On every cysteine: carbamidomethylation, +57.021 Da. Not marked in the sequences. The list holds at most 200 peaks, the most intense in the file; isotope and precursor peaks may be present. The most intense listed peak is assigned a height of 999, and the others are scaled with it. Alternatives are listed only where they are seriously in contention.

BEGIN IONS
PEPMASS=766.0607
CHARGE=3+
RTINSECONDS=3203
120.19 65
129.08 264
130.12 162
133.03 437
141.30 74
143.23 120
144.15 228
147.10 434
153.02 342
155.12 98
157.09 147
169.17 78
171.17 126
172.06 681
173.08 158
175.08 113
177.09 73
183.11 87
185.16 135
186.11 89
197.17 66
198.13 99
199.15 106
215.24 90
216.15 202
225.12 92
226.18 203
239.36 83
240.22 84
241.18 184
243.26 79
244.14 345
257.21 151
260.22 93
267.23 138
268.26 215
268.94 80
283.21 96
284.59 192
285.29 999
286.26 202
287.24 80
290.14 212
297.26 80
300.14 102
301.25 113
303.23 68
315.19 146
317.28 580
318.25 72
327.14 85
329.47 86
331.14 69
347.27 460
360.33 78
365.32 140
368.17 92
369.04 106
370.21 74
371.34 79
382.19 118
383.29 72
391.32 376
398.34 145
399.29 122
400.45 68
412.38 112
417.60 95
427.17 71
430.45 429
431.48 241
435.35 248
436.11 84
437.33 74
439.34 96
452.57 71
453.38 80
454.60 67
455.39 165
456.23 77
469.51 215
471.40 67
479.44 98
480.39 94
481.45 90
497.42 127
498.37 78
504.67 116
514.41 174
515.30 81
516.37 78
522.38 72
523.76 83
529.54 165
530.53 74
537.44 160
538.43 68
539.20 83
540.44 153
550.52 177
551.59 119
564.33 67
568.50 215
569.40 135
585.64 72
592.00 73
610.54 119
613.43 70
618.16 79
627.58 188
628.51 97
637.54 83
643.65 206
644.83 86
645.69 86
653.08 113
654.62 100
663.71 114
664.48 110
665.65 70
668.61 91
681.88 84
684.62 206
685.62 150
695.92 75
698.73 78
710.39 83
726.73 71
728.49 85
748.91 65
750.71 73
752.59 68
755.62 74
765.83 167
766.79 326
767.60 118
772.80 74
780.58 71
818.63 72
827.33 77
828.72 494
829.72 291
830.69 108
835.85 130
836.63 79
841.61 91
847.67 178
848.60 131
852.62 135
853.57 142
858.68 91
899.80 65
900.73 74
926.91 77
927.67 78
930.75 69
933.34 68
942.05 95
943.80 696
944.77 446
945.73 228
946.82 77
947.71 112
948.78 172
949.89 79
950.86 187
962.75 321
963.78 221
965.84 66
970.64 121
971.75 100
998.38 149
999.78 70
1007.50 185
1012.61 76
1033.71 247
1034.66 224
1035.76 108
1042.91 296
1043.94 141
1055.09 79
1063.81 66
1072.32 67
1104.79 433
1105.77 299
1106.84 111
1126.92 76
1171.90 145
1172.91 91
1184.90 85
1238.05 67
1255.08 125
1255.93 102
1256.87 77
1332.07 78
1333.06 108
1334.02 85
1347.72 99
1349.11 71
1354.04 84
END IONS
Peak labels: 147.10 = y1, 260.22 = y2, 317.28 = y3, 430.45 = y4, 529.54 = y5, 643.65 = y6, 828.72 = y8, 943.80 = y9, 1171.90 = y11, 899.80 = y16^2+, 172.06 = b2, 285.29 = b3, 398.34 = b4, 852.62 = b8, 243.26 = y2-17, 267.23 = b3-18, 530.53 = y5 isotope, 644.83 = y6 isotope, 829.72 = y8 isotope, 944.77 = y9 isotope, 1172.91 = y11 isotope
Possible peptides:
  NGLLTEHSICEVN[Deamidated]GQNVIGLK	probable, 95%
Modifications: deamidation on N13
Calculated monoisotopic mass: 2295.1529 Da
Bonds covered: 14 of 20
Species: Sus scrofa

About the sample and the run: Material from Sus scrofa domesticus was analysed. Conditions of this sample: strain: Yorkshire; material: seminal plasma extracellular vesicles; extract: ultracentrifugation-isolated vesicles, urea lysis, FASP trypsin digest. The proteins underwent trypsin digestion. MS/MS on Orbitrap Fusion, fragmentation by HCD. Fragment masses are of low resolution, good to about 0.5 m/z.